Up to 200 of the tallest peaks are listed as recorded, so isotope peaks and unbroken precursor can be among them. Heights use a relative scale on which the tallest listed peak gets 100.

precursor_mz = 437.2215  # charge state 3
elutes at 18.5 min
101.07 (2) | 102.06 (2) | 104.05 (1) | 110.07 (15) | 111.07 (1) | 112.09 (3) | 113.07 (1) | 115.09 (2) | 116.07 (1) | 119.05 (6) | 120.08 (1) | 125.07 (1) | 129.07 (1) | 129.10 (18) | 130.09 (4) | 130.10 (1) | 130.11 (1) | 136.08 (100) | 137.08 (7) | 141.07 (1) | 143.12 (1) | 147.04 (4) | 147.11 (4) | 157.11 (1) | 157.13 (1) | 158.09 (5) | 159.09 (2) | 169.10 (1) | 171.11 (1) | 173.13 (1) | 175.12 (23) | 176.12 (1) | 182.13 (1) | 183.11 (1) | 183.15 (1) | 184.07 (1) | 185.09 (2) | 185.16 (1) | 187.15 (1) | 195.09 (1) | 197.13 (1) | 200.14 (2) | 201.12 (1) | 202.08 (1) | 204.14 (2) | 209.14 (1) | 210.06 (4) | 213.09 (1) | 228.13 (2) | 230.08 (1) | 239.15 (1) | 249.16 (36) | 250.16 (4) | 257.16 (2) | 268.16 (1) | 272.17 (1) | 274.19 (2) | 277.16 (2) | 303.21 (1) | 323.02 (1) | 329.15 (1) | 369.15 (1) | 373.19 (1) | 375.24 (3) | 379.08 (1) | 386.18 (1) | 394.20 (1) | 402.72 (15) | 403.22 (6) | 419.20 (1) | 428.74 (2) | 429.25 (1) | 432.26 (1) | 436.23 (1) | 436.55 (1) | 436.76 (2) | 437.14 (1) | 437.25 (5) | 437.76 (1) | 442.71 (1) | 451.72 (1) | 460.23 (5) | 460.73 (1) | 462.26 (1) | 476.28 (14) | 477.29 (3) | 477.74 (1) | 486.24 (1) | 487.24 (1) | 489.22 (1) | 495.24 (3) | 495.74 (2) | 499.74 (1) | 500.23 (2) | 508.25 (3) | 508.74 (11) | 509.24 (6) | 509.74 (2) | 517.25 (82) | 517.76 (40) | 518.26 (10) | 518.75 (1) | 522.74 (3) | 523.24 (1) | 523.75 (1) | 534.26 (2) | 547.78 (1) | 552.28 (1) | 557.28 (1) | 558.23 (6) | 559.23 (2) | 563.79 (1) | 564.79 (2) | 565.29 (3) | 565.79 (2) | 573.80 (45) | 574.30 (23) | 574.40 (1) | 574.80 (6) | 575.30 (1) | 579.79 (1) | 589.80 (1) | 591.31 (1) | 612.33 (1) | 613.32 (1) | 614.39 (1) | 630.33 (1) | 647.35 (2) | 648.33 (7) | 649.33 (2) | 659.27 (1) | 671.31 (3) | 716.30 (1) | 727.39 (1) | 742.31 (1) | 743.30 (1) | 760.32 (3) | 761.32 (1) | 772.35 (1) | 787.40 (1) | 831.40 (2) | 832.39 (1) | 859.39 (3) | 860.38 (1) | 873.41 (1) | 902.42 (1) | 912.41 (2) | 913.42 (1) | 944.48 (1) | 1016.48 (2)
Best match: YINDRGDTTVR
Est. probability: 99%
Could also be: n/a
PTMs: none | Chemical formula: C54H88N18O20 | Calculated monoisotopic mass: 1308.6422 Da | Error: +0.3 ppm | Share of listed intensity explained: 73% | Cleavages seen: 10 of 10 | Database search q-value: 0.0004 | Measured neutral mass: 1308.643 Da
Fragment annotation:
  175.12 y1
  274.19 y2
  375.24 y3
  476.28 y4
  591.31 y5
  648.33 y6
  402.72 y7^2+
  460.23 y8^2+
  517.25 y9^2+
  573.80 y10^2+
  277.16 b2
  157.11 y1-H2O
  158.09 y1-NH3
  257.16 y2-NH3
  787.40 y7-NH3
  394.20 y7-NH3^2+
  902.42 y8-NH3
  451.72 y8-NH3^2+
  1016.48 y9-NH3
  508.25 y9-H2O^2+
  508.74 y9-NH3^2+
  564.79 y10-H2O^2+
  565.29 y10-NH3^2+
  249.16 a2
  173.13 internal TV-CO
  183.11 internal TV-H2O
  200.14 internal IN-CO
  201.12 internal TV
  202.08 internal ND-CO
  228.13 internal IN
  230.08 internal ND
  329.15 internal DRG
  112.09 immonium R-NH3
  136.08 immonium Y
  137.08 immonium Y isotope
  176.12 y1 isotope
  250.16 a2 isotope
  403.22 y7^2+ isotope
  460.73 y8^2+ isotope
  477.29 y4 isotope
  509.24 y9-NH3^2+ isotope
  509.74 y9-NH3^2+ 2nd isotope
  517.76 y9^2+ isotope
  518.26 y9^2+ 2nd isotope
  518.75 y9^2+ 3rd isotope
  565.79 y10-NH3^2+ isotope
  574.30 y10^2+ isotope
  574.80 y10^2+ 2nd isotope
  575.30 y10^2+ 3rd isotope
  649.33 y6 isotope

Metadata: The proteins had been digested by trypsin. For these measurements the instrument was Q Exactive HF.